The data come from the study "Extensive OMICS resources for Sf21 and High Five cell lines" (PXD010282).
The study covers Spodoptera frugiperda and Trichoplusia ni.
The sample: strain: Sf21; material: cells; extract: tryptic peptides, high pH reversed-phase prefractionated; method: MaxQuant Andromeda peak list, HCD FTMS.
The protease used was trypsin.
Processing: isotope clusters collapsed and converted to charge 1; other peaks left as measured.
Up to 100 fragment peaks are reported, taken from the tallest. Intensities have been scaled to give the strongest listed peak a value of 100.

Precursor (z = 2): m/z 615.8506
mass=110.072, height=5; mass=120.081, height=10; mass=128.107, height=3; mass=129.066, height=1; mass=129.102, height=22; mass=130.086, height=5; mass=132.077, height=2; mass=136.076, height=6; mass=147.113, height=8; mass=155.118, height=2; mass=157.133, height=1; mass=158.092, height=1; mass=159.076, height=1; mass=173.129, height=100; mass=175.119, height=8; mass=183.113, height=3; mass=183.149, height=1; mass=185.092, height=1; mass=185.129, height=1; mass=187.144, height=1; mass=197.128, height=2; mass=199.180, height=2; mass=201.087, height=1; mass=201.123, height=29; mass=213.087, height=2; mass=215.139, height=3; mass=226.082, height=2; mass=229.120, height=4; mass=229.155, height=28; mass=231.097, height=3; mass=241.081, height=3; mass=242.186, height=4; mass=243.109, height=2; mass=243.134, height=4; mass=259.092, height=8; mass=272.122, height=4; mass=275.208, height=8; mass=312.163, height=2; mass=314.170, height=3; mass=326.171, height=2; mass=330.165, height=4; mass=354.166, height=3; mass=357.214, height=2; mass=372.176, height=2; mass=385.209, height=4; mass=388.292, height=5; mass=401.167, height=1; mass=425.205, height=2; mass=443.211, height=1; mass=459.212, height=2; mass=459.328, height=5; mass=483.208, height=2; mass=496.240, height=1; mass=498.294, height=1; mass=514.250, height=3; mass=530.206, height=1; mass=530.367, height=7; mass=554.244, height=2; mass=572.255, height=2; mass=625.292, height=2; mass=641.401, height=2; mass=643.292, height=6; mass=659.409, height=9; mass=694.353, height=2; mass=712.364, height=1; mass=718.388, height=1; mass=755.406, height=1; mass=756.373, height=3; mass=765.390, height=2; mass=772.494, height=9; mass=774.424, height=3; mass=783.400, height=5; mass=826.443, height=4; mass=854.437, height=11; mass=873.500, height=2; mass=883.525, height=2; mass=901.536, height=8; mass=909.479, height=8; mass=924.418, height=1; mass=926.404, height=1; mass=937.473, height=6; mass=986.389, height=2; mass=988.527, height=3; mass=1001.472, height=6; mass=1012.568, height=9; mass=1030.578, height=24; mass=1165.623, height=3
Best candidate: TVEEIEAALKK
Posterior probability: 99%
Formula: C54H95N13O19
Calculated monoisotopic mass: 1229.6867 Da
Precursor mass error: -0.1 ppm
Intensity explained: 64%
Bonds covered: 9 of 10
Protein: 2-hydroxyacyl-CoA lyase (LOC118271809, A0A9R0ELX8)
Position in protein: 549-559
Species: Spodoptera frugiperda
Labelled peaks: 129.102 is y1-H2O, 130.086 is y1-NH3, 147.113 is y1, 157.133 is internal AL-CO, 173.129 is a2, 183.113 is b2-H2O, 185.129 is internal AL, 201.087 is internal EA, 201.123 is b2, 215.139 is internal EI-CO, 229.120 is internal VE, 231.097 is internal EE-CO, 241.081 is internal EE-H2O, 242.186 is internal LK, 243.134 is internal EI, 259.092 is internal EE, 272.122 is internal EAA, 275.208 is y2, 314.170 is internal IEA, 330.165 is b3, 354.166 is internal EEI-H2O, 372.176 is internal EEI, 385.209 is internal IEAA, 388.292 is y3, 443.211 is internal EIEA, 459.212 is b4, 459.328 is y4, 530.367 is y5, 641.401 is y6-H2O, 659.409 is y6, 772.494 is y7, 883.525 is y8-H2O, 901.536 is y8, 1012.568 is y9-H2O, 1030.578 is y9